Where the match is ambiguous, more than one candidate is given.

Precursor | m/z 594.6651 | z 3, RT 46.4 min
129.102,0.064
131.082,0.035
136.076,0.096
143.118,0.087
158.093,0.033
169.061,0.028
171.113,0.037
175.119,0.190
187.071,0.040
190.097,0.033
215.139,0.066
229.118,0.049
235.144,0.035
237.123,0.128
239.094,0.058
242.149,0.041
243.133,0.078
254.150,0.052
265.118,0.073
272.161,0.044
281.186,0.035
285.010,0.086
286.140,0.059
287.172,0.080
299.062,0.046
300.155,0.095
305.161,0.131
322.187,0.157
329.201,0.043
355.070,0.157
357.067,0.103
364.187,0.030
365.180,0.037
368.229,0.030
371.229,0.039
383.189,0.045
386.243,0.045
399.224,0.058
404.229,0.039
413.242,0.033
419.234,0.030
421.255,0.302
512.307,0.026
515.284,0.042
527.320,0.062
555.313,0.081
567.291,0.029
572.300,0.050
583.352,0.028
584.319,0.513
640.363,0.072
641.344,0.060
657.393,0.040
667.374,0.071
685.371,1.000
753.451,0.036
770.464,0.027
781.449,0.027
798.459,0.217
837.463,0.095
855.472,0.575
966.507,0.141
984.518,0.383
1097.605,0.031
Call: (+57.02)-TKVEGLLEGLTYVFR (70%)
Measured neutral mass: 1780.973 Da
Labelled peaks:
131.082 → a1
136.076 → imm Y
143.118 → internal GL-CO
158.093 → y1-NH3
169.061 → internal EG-H2O
171.113 → internal GL
175.119 → y1
187.071 → internal EG
215.139 → internal LT
229.118 → internal VE
237.123 → internal TY-CO
243.133 → internal LE
254.150 → internal GLT-H2O
265.118 → internal TY
272.161 → internal GLT
286.140 → internal VEG
287.172 → b2
300.155 → internal EGL
305.161 → y2-NH3
322.187 → y2
364.187 → internal TYV
368.229 → b3-H2O
386.243 → b3
399.224 → internal VEGL
404.229 → y3-NH3
413.242 → internal EGLL
419.234 → y7-H2O²⁺
421.255 → y3
515.284 → b4
567.291 → y4-NH3
572.300 → b5
584.319 → y4
667.374 → b6-H2O
685.371 → y5
781.449 → b7-NH3
798.459 → b7
837.463 → y7-H2O
855.472 → y7
966.507 → b9-H2O
984.518 → b9
1097.605 → b10

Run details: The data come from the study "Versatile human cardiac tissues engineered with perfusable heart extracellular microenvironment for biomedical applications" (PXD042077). The sample derives from Sus scrofa domesticus. Recorded for this sample: material: decellularized heart extracellular matrix hydrogel. Peptides were produced with trypsin as the protease. Fragmentation by HCD; spectra measured on Q Exactive HF.